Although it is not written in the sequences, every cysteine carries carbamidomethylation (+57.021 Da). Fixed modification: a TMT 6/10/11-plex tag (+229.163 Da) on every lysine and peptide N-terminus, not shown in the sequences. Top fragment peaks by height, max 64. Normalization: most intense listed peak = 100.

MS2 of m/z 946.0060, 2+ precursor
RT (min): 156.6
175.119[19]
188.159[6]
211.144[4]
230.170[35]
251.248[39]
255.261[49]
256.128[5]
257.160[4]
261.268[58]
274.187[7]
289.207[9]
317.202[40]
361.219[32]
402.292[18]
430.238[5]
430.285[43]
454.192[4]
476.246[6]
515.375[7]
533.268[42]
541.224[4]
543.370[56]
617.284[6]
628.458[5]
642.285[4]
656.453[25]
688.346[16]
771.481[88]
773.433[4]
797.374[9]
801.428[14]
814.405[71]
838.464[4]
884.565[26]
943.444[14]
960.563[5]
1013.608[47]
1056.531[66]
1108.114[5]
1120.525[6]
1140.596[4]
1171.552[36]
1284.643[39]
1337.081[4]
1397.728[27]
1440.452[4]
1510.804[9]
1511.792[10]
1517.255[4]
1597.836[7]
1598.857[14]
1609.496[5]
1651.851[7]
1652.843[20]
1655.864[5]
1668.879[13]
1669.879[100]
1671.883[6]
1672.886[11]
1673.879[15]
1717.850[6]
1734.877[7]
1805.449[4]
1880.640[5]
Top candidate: SILIDLEPGTM[+15.9949]DSVR, 98%
Modified residues: oxidation on M11
Chemical formula: C78[13C]4H140N19[15N]O28S
Theoretical neutral mass: 1889.9971 Da
Bond coverage: 11 of 14
Protein match: Tubulin beta chain (MGAL_10B069054, A0A8B6BWE2)
Measured neutral mass: 1889.997 Da
Assignments: 175.119 = y1 | 274.187 = y2 | 361.219 = y3 | 476.246 = y4 | 1120.525 = y10 | 317.202 = b1 | 430.285 = b2 | 543.370 = b3 | 656.453 = b4 | 771.481 = b5 | 884.565 = b6 | 1013.608 = b7 | 257.160 = y2-NH3 | 814.405 = y8-CH4SO | 943.444 = y9-CH4SO | 1056.531 = y10-CH4SO | 1171.552 = y11-CH4SO | 1284.643 = y12-CH4SO | 1397.728 = y13-CH4SO | 1510.804 = y14-CH4SO | 289.207 = a1 | 402.292 = a2 | 515.375 = a3 | 628.458 = a4 | 256.128 = internal-PGT | 230.170 = intact tag

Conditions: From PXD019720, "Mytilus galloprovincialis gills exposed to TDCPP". The sample was obtained from Mytilus galloprovincialis. The sample: run type: fraction series; material: gills; mixed conditions: control, solvent control (acetone) and TDCPP 10 µg/L at 7 and 28 days; extract: high pH reversed-phase peptide fraction; fraction: fraction 4. Digestion enzyme: trypsin. Acquired on LTQ Orbitrap Elite.